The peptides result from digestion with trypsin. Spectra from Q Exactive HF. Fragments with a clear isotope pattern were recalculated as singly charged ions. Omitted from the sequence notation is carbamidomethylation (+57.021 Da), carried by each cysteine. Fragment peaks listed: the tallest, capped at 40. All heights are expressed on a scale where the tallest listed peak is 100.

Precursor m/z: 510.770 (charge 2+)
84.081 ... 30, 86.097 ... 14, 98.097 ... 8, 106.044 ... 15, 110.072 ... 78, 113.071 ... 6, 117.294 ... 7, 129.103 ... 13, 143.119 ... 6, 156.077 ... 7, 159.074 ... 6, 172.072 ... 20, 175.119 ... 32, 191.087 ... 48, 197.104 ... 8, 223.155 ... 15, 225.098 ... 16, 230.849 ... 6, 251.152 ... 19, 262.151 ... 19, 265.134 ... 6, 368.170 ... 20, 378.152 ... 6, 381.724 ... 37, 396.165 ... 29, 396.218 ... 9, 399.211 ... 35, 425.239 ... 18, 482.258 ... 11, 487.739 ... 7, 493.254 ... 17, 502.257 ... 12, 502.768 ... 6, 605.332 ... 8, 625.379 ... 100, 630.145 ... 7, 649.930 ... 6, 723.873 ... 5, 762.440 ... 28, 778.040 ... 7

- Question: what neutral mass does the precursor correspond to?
  Using (m/z − 1.00728) × 2, the mass is 1019.525 Da.

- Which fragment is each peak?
  * 86.097 = immonium L/I
* 110.072 = immonium H
* 172.072 = b2
* 175.119 = y1
* 197.104 = int. SH-CO
* 223.155 = int. HI-CO
* 225.098 = int. SH
* 251.152 = int. HI
* 262.151 = y2
* 368.170 = a4
* 378.152 = b4-H2O
* 381.724 = y6²⁺
* 396.165 = b4
* 399.211 = y3
* 425.239 = y7²⁺
* 482.258 = y8²⁺
* 502.257 = parent-NH3²⁺
* 625.379 = y5
* 762.440 = y6

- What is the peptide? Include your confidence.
  #1 GNSHILHSR 99%

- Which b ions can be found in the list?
  b2 and b4.

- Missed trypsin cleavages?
  None.

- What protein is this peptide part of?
  Choline oxidase (codA, A0ABY3YZV9), residues 71 to 79.